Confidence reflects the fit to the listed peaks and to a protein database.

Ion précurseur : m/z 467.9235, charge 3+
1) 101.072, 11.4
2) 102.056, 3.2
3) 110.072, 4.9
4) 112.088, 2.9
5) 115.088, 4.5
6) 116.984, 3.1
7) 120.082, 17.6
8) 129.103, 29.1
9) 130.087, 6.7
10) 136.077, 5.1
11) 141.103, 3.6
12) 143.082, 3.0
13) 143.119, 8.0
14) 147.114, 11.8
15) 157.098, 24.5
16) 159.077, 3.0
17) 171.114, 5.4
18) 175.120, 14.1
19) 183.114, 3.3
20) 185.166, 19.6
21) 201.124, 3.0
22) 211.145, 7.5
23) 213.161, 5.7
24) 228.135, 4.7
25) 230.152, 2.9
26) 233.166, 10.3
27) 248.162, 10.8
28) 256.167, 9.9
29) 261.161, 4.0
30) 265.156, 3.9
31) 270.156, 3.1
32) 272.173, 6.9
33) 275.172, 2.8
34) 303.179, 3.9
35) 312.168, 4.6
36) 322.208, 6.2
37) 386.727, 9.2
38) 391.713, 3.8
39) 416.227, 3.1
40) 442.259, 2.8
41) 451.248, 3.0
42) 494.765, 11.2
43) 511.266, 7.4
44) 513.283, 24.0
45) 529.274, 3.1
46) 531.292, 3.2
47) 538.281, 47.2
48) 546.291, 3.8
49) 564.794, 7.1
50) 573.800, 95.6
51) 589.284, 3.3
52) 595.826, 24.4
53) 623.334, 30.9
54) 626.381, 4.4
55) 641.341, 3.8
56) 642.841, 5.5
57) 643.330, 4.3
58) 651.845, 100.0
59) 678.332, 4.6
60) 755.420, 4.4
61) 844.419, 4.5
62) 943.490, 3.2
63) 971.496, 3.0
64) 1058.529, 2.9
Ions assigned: 175.120 is y1+, 303.179 is y2+, 322.208 is y5++, 386.727 is y6++, 451.248 is y7++, 494.765 is y8++, 538.281 is y9++, 573.800 is y10++, 623.334 is y11++, 651.845 is y12++, 157.098 is b2+, 256.167 is b3+, 442.259 is y3-NH3+, 626.381 is y5-NH3+, 755.420 is y6-NH3+, 971.496 is y8-NH3+, 1058.529 is y9-NH3+, 529.274 is y9-H2O++, 564.794 is y10-H2O++, 642.841 is y12-H2O++, 643.330 is y12-NH3++, 129.103 is a2+, 143.119 is int(VA-CO), 159.077 is int(AS), 171.114 is int(VA), 228.135 is int(GVA), 101.072 is Imm-Q, 102.056 is Imm-E, 112.088 is Imm-R-NH3
Shortlist:
  VGVASSEELARQR, probability 0.99
Mods: none
Chemical formula: C57H100N20O21
Calculated mass: 1400.7372 Da
Precursor mass error: +8.2 ppm
Matched intensity: 66%
Bond coverage: 10 of 12
Measured neutral mass: 1400.749 Da

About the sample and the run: The sample was prepared from Homo sapiens. Proteins were subjected to digestion with trypsin. Tandem mass spectra were obtained by HCD.